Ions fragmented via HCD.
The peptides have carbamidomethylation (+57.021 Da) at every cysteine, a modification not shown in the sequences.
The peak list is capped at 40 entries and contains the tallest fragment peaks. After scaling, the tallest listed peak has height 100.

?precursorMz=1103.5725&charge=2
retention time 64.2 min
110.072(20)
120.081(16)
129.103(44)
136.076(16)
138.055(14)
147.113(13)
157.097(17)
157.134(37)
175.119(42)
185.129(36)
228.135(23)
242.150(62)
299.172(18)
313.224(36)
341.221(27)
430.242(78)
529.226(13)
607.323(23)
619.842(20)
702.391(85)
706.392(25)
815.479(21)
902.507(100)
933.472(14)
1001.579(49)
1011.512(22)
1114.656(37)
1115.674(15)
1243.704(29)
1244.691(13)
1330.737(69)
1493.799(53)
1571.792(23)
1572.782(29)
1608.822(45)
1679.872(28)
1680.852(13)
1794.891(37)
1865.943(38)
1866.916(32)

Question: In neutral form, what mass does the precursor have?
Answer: 2205.130 Da, which is the difference m/z − 1.00728 multiplied by 2.

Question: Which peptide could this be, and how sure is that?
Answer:
- AIGVADADYSELVSIGSKPSAR (very high, 99%)

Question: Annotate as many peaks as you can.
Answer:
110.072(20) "none"
120.081(16) "none"
129.103(44) "internal-GV-CO"
136.076(16) "immonium Y"
138.055(14) "none"
147.113(13) "none"
157.097(17) "internal-GV"
157.134(37) "a2"
175.119(42) "y1"
185.129(36) "b2"
228.135(23) "internal-GVA"
242.150(62) "b3"
299.172(18) "none"
313.224(36) "a4"
341.221(27) "b4"
430.242(78) "y4"
529.226(13) "none"
607.323(23) "none"
619.842(20) "none"
702.391(85) "y7"
706.392(25) "none"
815.479(21) "y8"
902.507(100) "y9"
933.472(14) "y18++"
1001.579(49) "y10"
1011.512(22) "y20++"
1114.656(37) "y11"
1115.674(15) "none"
1243.704(29) "y12"
1244.691(13) "none"
1330.737(69) "y13"
1493.799(53) "y14"
1571.792(23) "none"
1572.782(29) "none"
1608.822(45) "y15"
1679.872(28) "y16"
1680.852(13) "none"
1794.891(37) "y17"
1865.943(38) "y18"
1866.916(32) "none"

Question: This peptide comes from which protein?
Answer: Collagen alpha-1(XIV) chain (COL14A1, Q05707), residues 1166 to 1187.

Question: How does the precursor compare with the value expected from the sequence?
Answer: Calculation gives m/z 1103.5711, hence an error of +1.2 ppm.